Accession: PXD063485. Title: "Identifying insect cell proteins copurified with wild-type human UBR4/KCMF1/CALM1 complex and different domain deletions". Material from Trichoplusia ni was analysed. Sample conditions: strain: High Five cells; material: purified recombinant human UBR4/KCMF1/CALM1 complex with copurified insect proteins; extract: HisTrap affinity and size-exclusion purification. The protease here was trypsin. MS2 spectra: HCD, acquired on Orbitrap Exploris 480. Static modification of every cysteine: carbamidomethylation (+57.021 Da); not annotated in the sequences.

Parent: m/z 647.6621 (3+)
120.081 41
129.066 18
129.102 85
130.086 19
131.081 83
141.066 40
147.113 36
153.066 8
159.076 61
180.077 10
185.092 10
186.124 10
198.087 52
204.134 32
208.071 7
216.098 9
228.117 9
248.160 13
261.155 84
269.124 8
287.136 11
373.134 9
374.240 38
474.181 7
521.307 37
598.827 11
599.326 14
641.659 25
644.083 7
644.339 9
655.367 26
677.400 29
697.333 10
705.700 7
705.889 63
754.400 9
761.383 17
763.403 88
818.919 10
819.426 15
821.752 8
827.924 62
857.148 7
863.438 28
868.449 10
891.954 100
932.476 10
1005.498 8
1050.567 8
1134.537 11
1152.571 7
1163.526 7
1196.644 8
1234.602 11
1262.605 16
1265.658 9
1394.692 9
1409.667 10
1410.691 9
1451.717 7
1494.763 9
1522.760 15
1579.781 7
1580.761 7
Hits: {"GTGAEDTLERSFGVFLGGK": "99%"}
Molecular formula: C85H133N23O29
Calculated monoisotopic mass: 1939.9640 Da
Error: +0.3 ppm
Backbone bonds with an ion: 13 of 18
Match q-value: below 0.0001
Species: Trichoplusia ni
Neutral mass: 1939.964 Da
Annotation: imm(F) at 120.081; int GA at 129.066; y1-H2O at 129.102; y1-NH3 at 130.086; y3²⁺ at 131.081; b2-H2O at 141.066; y1 at 147.113; b2 at 159.076; y2-H2O at 186.124; b3-H2O at 198.087; y2 at 204.134; b3 at 216.098; y3 at 261.155; b4-H2O at 269.124; b4 at 287.136; int GAED at 373.134; y4 at 374.240; y5 at 521.307; y11²⁺ at 598.827; y11²⁺+i at 599.326; precursor-H2O³⁺ at 641.659; y12²⁺ at 655.367; y7 at 677.400; y13²⁺ at 705.889; y14-H2O²⁺ at 754.400; y14²⁺ at 763.403; y15-H2O²⁺ at 818.919; y15-H2O²⁺+i at 819.426; y15²⁺ at 827.924; y16²⁺ at 863.438; y17²⁺ at 891.954; y10-NH3 at 1050.567; y11 at 1196.644